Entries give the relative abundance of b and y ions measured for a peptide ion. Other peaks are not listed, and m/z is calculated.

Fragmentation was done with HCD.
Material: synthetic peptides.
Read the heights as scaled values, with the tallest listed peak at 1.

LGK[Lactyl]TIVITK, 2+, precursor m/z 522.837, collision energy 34
147.113 / 0.271 y1, 171.113 / 0.190 b2, 248.160 / 0.613 y2, 361.245 / 0.466 y3, 371.229 / 0.462 b3
437.784 / 0.177 y7^2, 449.784 / 0.011 b8^2, 460.313 / 0.358 y4, 466.295 / 0.040 y8^2, 472.277 / 0.161 b4
573.397 / 0.292 y5, 585.361 / 0.056 b5, 674.445 / 0.938 y6, 684.429 / 0.115 b6, 874.561 / 0.324 y7
931.582 / 1.000 y8

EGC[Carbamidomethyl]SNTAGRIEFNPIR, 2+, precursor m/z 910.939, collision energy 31
175.119 / 0.800 y1, 347.102 / 0.090 b3, 385.256 / 0.240 y3, 499.299 / 0.120 y4, 646.367 / 0.340 y5
694.376 / 0.130 y12^2, 737.892 / 0.090 y13^2, 775.410 / 0.160 y6, 846.418 / 1.000 y15^2, 888.494 / 0.290 y7
933.384 / 0.120 b9, 1046.468 / 0.100 b10, 1175.511 / 0.260 b11, 1436.622 / 0.380 b13, 1646.759 / 0.240 b15

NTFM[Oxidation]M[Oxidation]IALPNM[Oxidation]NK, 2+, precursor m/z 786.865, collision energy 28
147.113 / 0.020 y1, 216.098 / 0.070 b2, 261.156 / 0.040 y2, 363.166 / 0.060 b3, 408.191 / 0.030 y3
510.202 / 0.070 b4, 522.234 / 0.040 y4, 605.785 / 0.070 y10^2, 619.287 / 1.000 y5, 657.237 / 0.060 b5
679.319 / 0.080 y11^2, 729.843 / 0.010 y12^2, 732.371 / 0.260 y6, 770.321 / 0.060 b6, 803.408 / 0.350 y7
841.358 / 0.070 b7, 916.492 / 0.100 y8, 954.442 / 0.050 b8, 1063.527 / 0.110 y9, 1210.563 / 0.070 y10
1357.631 / 0.020 y11

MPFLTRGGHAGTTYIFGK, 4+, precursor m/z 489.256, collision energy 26
147.113 / 0.030 y1, 204.134 / 0.060 y2, 351.203 / 0.110 y3, 464.287 / 0.060 y4, 489.253 / 0.180 b4
499.255 / 0.020 b9^2, 526.951 / 0.020 y15^3, 563.285 / 0.010 b11^2, 575.974 / 0.140 y16^3, 590.301 / 0.020 b5
604.807 / 0.010 y12^2, 608.325 / 1.000 y17^3, 627.350 / 0.060 y5, 664.332 / 0.020 b13^2, 728.398 / 0.040 y6
733.381 / 0.030 y14^2, 745.864 / 0.020 b14^2, 789.923 / 0.110 y15^2, 829.445 / 0.020 y7, 863.457 / 0.070 y16^2
886.467 / 0.050 y8, 957.504 / 0.030 y9

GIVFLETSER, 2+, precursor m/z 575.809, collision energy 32
171.113 / 0.390 b2, 175.119 / 0.100 y1, 270.181 / 0.380 b3, 304.162 / 0.040 y2, 367.688 / 0.010 y6^2
391.194 / 0.080 y3, 417.250 / 0.070 b4, 441.222 / 0.030 y7^2, 492.241 / 0.300 y4, 530.334 / 0.010 b5
621.284 / 0.670 y5, 734.368 / 0.830 y6, 881.436 / 1.000 y7, 980.505 / 0.290 y8

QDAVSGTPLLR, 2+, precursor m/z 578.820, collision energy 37
175.119 / 0.200 y1, 244.093 / 0.220 b2, 288.203 / 0.030 y2, 315.130 / 0.250 b3, 401.287 / 0.010 y3
414.198 / 0.010 b4, 498.340 / 0.210 y4, 599.388 / 0.050 y5, 656.409 / 0.290 y6, 743.441 / 1.000 y7
842.509 / 0.220 y8, 913.547 / 0.250 y9, 1028.573 / 0.080 y10

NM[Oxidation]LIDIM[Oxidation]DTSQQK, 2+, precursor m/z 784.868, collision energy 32
147.113 / 0.040 y1, 262.086 / 1.000 b2, 275.171 / 0.060 y2, 375.170 / 0.420 b3, 403.230 / 0.030 y3
488.254 / 0.040 b4, 490.262 / 0.120 y4, 591.310 / 0.150 y5, 603.281 / 0.060 b5, 706.337 / 0.120 y6
853.372 / 0.150 y7, 966.456 / 0.100 y8, 1081.483 / 0.320 y9, 1194.567 / 0.180 y10, 1307.651 / 0.110 y11

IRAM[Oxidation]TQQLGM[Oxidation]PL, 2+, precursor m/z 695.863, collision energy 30
229.155 / 1.000 y2, 270.192 / 0.020 b2, 359.189 / 0.010 b6^2, 376.190 / 0.040 y3, 423.219 / 0.040 b7^2
433.212 / 0.010 y4, 479.761 / 0.020 b8^2, 488.265 / 0.020 b4, 508.271 / 0.090 b9^2, 581.789 / 0.030 b10^2
589.313 / 0.010 b5, 717.371 / 0.040 b6, 845.430 / 0.080 b7, 958.514 / 0.080 b8, 1015.535 / 0.090 b9
1162.571 / 0.320 b10

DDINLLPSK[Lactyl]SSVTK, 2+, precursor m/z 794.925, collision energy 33
147.113 / 0.112 y1, 231.061 / 0.065 b2, 248.160 / 0.043 y2, 344.145 / 0.137 b3, 347.229 / 0.026 y3
434.261 / 0.024 y4, 453.251 / 0.029 y8^2, 458.188 / 0.251 b4, 521.293 / 0.065 y5, 571.272 / 0.189 b5
684.356 / 0.016 b6, 721.409 / 0.038 y6, 808.441 / 0.044 y7, 905.494 / 1.000 y8, 1018.578 / 0.261 y9
1131.662 / 0.038 y10, 1242.621 / 0.015 b11, 1245.705 / 0.022 y11

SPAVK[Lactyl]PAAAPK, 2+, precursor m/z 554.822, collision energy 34
147.113 / 0.108 y1, 185.092 / 0.432 b2, 244.166 / 0.546 y2, 256.129 / 0.665 b3, 315.203 / 0.120 y3
326.687 / 0.020 b6^2, 355.198 / 0.187 b4, 377.727 / 0.050 y7^2, 386.240 / 0.077 y4, 427.261 / 0.037 y8^2
457.277 / 0.044 y5, 462.779 / 0.020 y9^2, 511.306 / 0.251 y10^2, 554.330 / 1.000 y6, 652.366 / 0.007 b6
723.404 / 0.015 b7, 754.446 / 0.554 y7, 794.441 / 0.029 b8, 853.514 / 0.331 y8, 865.478 / 0.035 b9
924.551 / 0.383 y9, 1021.604 / 0.017 y10

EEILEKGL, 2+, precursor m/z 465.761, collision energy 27
132.102 / 0.410 y1, 189.123 / 0.130 y2, 259.092 / 0.290 b2, 280.176 / 0.100 y5^2, 317.218 / 0.480 y3
336.718 / 0.180 y6^2, 372.177 / 0.050 b3, 400.213 / 0.170 b7^2, 446.261 / 0.640 y4, 559.345 / 1.000 y5
672.429 / 0.470 y6, 799.420 / 0.200 b7

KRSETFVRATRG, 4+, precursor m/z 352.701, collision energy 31
269.493 / 0.020 y7^3, 280.667 / 0.050 y5^2, 330.201 / 0.470 y6^2, 333.188 / 0.080 y3, 346.189 / 0.010 y9^3
403.735 / 1.000 y7^2, 424.735 / 0.030 b7^2, 427.234 / 0.690 y11^3, 454.259 / 0.660 y8^2, 501.278 / 0.020 b4
518.780 / 0.080 y9^2, 562.296 / 0.230 y10^2